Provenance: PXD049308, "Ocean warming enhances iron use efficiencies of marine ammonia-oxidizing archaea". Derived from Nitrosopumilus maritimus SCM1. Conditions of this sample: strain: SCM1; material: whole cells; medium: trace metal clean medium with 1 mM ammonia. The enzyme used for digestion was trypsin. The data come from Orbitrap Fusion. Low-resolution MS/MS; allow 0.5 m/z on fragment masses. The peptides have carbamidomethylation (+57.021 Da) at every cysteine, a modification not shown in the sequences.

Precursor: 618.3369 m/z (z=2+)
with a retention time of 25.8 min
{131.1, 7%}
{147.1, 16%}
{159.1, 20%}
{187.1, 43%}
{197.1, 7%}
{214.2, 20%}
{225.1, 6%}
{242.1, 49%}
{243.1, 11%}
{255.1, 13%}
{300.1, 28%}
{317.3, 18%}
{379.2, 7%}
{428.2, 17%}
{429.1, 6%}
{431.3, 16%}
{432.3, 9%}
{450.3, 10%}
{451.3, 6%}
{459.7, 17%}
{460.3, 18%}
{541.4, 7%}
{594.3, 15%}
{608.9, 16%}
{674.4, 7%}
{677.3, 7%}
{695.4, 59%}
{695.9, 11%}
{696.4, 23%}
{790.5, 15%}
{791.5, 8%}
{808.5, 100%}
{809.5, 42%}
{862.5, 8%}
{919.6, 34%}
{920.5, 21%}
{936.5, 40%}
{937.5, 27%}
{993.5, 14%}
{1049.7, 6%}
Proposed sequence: DALQLTYNAVK - high, 99%
Modified residues: none; Mass error: +2.8 ppm; Protein match: Fructose-bisphosphate aldolase (Nmar_1078, A9A4J6); Residues the ladder does not order: D1-A2, A9-V10
Interpreted peaks: 147.1 y1, 317.3 y3, 431.3 y4, 594.3 y5, 695.4 y6, 808.5 y7, 936.5 y8, 1049.7 y9, 187.1 b2, 300.1 b3, 428.2 b4, 541.4 b5, 919.6 b8, 677.3 y6-H2O, 790.5 y7-H2O, 459.7 y8-H2O(2+), 159.1 a2, 429.1 b4 iso1, 791.5 y7-H2O iso1, 809.5 y7 iso1, 920.5 b8 iso1, 937.5 y8 iso1